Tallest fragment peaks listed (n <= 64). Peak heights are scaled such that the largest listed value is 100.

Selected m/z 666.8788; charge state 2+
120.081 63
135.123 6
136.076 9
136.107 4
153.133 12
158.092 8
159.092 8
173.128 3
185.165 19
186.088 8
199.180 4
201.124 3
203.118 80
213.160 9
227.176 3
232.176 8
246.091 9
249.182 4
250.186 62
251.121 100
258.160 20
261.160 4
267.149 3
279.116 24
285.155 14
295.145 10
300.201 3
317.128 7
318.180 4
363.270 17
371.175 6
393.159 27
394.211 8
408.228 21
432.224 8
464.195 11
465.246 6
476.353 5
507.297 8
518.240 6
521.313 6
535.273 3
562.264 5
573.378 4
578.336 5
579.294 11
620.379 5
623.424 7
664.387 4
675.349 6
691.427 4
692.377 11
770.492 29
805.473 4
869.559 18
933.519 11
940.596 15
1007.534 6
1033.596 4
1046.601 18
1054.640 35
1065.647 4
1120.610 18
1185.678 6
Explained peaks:
153.133  y1 +K(+6.02)
250.186  y2 +P
363.270  y3 +L
476.353  y4 +L
623.424  y5 +F
770.492  y6 +F
869.559  y7 +V
940.596  y8 +A
1054.640  y9 +N
1185.678  y10 +M
279.116  b2 +FM
393.159  b3 +N
464.195  b4 +A
135.123  y1-H2O
136.107  y1-NH3
232.176  y2-H2O
251.121  a2
158.092  NA-CO internal
186.088  NA internal
199.180  LL-CO internal
227.176  LL internal
246.091  MN internal
261.160  FL internal
267.149  FF-CO internal
285.155  NAV internal
295.145  FF internal
317.128  MNA internal
318.180  AVF internal
394.211  VFF internal
408.228  FFL internal
432.224  NAVF internal
465.246  AVFF internal
507.297  VFFL internal
521.313  FFLL internal
120.081  F immonium
Possible sequences:
1) FMNAVFFLLPK(+6.02) (prob. 99%)
Error: +1.7 ppm
Bond coverage: 10 of 10
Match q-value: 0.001
Source protein: DNA-dependent protein kinase catalytic subunit (PRKDC, P78527)
Residues: 2378-2388
Observed mass: 1331.743 Da

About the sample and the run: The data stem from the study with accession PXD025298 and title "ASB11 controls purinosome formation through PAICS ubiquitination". Taxon: Homo sapiens. The study asks how the E3 ligase adaptor ASB11 controls purinosome formation through ubiquitination of the purine synthesis enzyme PAICS. Cells overexpressing ASB11 (heavy SILAC) or an empty vector (light SILAC) were treated with MG132 and mixed, and ubiquitinated peptides were enriched to map ASB11 substrates. Recorded for this sample: material: kidney cells; treatment: proteasome inhibitor MG132; dose: 1 mM; time: 16 hours; medium: SILAC DMEM with 10% dialyzed fetal bovine serum; extract: K-ε-GG ubiquitin remnant peptide enrichment; method: SILAC (heavy Arg10/Lys6 vs light), Orbitrap Elite; silac mix: ASB11 overexpression (heavy) vs empty vector (light). Cleavage enzyme: trypsin. Method used for fragmentation: HCD.